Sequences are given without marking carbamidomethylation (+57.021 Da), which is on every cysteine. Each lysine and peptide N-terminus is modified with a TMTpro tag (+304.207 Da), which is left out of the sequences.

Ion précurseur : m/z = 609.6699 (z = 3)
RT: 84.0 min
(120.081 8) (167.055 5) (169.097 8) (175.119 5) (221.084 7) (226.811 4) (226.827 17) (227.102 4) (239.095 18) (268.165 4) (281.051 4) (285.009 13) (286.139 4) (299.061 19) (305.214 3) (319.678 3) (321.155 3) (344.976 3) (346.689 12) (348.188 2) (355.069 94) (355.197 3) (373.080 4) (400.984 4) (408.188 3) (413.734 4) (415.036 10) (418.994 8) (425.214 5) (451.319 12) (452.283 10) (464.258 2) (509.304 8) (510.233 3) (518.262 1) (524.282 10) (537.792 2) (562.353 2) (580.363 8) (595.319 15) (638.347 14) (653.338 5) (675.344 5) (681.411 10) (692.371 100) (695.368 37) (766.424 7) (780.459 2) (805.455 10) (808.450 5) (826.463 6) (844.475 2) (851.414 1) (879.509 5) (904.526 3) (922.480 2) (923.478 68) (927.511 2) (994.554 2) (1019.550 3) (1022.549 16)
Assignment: FGEGLDVIPAVSYR - firm
Modified residues: only the fixed ones
Mass error: -1.1 ppm
Intensity explained: 56%
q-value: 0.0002
Protein match: Organic solvent tolerance protein (ostA, Q6MLA3)
Location: 475-488
Species: Bdellovibrio bacteriovorus
Precursor neutral mass: 1825.988 Da
Residues whose order the peaks leave open: S12-Y13
Matched peaks:
mz,ion
692.37,y_6
923.48,b_6
695.37,b_4
1022.55,b_7
595.32,y_5
638.35,b_3
346.69,y_6++
452.28,b_1
805.46,y_7
524.28,y_4
169.10,internal PA
509.30,b_2
120.08,imm F
808.45,b_5
175.12,y_1
425.21,y_3
675.34,y_6-NH3
286.14,internal GLD
268.17,internal PAV
305.21,intact tag
408.19,y_3-NH3
321.16,y_2-NH3
1019.55,y_9
904.53,y_8
355.20,internal PAVS
780.46,a_5
994.55,a_7
518.26,internal PAVSY

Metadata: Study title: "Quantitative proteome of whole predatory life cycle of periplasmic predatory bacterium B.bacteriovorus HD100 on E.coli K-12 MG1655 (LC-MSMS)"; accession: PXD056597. Sample organism: Bdellovibrio bacteriovorus HD100. Recorded for this sample: strain: HD100 and K-12 MG1655; material: cell pellet; genotype: wild type; medium: Ca/HEPES buffer. Protein digestion was performed with trypsin. The mass spectrometer used for acquisition was Orbitrap Fusion Lumos.